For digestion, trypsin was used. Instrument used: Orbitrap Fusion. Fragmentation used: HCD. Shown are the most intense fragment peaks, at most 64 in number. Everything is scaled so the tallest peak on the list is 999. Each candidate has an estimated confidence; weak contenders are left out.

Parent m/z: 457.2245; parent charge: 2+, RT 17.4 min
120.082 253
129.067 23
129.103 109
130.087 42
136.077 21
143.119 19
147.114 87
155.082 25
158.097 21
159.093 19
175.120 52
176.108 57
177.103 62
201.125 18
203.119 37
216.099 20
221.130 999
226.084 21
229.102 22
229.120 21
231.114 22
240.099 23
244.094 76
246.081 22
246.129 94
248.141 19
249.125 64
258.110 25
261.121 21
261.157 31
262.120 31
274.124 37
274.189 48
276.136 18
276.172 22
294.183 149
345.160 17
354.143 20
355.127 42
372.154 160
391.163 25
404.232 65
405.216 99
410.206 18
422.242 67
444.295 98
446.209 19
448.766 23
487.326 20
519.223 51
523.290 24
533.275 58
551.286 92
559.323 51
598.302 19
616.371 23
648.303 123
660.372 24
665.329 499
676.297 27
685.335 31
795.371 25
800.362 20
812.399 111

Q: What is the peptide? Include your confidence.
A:
#1 TFNEQFK: confident

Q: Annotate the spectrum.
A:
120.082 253 Imm-F
129.067 23 unknown
129.103 109 y1-H2O
130.087 42 y1-NH3
136.077 21 unknown
143.119 19 unknown
147.114 87 y1
155.082 25 unknown
158.097 21 unknown
159.093 19 unknown
175.120 52 unknown
176.108 57 unknown
177.103 62 unknown
201.125 18 unknown
203.119 37 unknown
216.099 20 int. NE-CO
221.130 999 a2
226.084 21 int. NE-H2O
229.102 22 unknown
229.120 21 unknown
231.114 22 b2-H2O
240.099 23 int. EQ-H2O
244.094 76 int. NE
246.081 22 unknown
246.129 94 unknown
248.141 19 int. QF-CO
249.125 64 b2
258.110 25 int. EQ
261.121 21 unknown
261.157 31 unknown
262.120 31 int. FN
274.124 37 unknown
274.189 48 unknown
276.136 18 int. QF
276.172 22 y2-H2O
294.183 149 y2
345.160 17 b3-H2O
354.143 20 int. NEQ-H2O
355.127 42 unknown
372.154 160 int. NEQ
391.163 25 int. FNE
404.232 65 y3-H2O
405.216 99 y3-NH3
410.206 18 unknown
422.242 67 y3
444.295 98 unknown
446.209 19 unknown
448.766 23 unknown
487.326 20 unknown
519.223 51 int. FNEQ
523.290 24 unknown
533.275 58 y4-H2O
551.286 92 y4
559.323 51 unknown
598.302 19 unknown
616.371 23 unknown
648.303 123 y5-NH3
660.372 24 unknown
665.329 499 y5
676.297 27 unknown
685.335 31 unknown
795.371 25 y6-NH3
800.362 20 unknown
812.399 111 y6

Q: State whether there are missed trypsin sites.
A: No, none.

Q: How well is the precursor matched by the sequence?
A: Compared with the calculated m/z (457.2243), the error amounts to +0.3 ppm.

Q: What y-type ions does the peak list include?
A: y1, y2, y3, y4, y5 and y6.